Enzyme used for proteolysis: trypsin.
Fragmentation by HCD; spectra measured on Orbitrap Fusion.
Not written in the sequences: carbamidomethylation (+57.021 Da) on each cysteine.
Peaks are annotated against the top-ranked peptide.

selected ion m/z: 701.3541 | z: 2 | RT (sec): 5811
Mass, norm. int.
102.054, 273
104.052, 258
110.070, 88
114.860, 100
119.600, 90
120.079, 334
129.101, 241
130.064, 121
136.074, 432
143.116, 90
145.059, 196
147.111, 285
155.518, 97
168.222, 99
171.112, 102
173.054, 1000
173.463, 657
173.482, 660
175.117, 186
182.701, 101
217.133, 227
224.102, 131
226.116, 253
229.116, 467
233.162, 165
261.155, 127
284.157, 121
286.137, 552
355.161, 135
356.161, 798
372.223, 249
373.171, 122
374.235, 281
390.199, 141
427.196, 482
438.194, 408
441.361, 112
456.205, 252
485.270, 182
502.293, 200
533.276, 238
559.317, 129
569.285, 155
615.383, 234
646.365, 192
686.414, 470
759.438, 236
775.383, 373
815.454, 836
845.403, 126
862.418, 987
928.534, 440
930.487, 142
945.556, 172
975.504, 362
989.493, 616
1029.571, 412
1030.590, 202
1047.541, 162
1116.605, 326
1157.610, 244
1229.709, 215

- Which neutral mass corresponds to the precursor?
  M = (m/z − 1.00728) × 2 = 1400.694 Da.

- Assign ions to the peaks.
  175.117 → y1 +R
559.317 → y5
775.383 → y7 +SE
862.418 → y8 +S
975.504 → y9 +L
356.161 → b3 +[Gln->pyro-Glu]-QLM
427.196 → b4 +A
845.403 → y8-NH3
102.054 → imm(E)
104.052 → imm(M)

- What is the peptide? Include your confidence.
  {"[Gln->pyro-Glu]-QLMALSSELAEAR": 0.99}

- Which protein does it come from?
  Ezrin (H4Q32_011304, A0ABQ8LWB2), residues 521 to 533.